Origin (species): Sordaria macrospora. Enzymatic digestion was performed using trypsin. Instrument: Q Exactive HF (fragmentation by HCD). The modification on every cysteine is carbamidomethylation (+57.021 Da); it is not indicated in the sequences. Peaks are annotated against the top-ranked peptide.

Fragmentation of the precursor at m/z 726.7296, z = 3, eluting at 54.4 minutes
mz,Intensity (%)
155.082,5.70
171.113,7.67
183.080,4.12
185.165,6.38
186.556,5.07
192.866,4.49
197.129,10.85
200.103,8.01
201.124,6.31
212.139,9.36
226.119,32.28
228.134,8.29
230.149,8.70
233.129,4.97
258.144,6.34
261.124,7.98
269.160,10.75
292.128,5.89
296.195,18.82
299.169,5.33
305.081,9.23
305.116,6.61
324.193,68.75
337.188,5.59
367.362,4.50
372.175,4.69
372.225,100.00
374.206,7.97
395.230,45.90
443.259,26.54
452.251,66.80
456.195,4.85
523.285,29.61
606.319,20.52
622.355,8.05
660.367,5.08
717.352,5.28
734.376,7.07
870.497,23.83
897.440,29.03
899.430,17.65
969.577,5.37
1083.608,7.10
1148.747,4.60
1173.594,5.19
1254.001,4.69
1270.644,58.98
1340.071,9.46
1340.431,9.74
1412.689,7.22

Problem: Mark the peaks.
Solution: 372.225 -> y3 | 324.193 -> b3 | 452.251 -> b5 | 1270.644 -> y10 | 395.230 -> b4 | 226.119 -> internal-PQ | 523.285 -> b6 | 897.440 -> y7 | 443.259 -> y4 | 606.319 -> y5 | 296.195 -> a3 | 197.129 -> a2 | 212.139 -> internal-TK-H2O | 230.149 -> internal-TK | 228.134 -> internal-VAG | 622.355 -> b7 | 200.103 -> internal-AGA | 261.124 -> internal-PY | 374.206 -> internal-PYI | 171.113 -> internal-VA | 734.376 -> y6 | 258.144 -> y2-NH3 | 292.128 -> internal-YQ | 299.169 -> internal-VAGA | 717.352 -> y6-NH3 | 1173.594 -> y9 | 233.129 -> internal-PY-CO

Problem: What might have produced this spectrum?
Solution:
* (pyro)-QIVAGAVGTKPYIYQYAPQK (confidence 99%)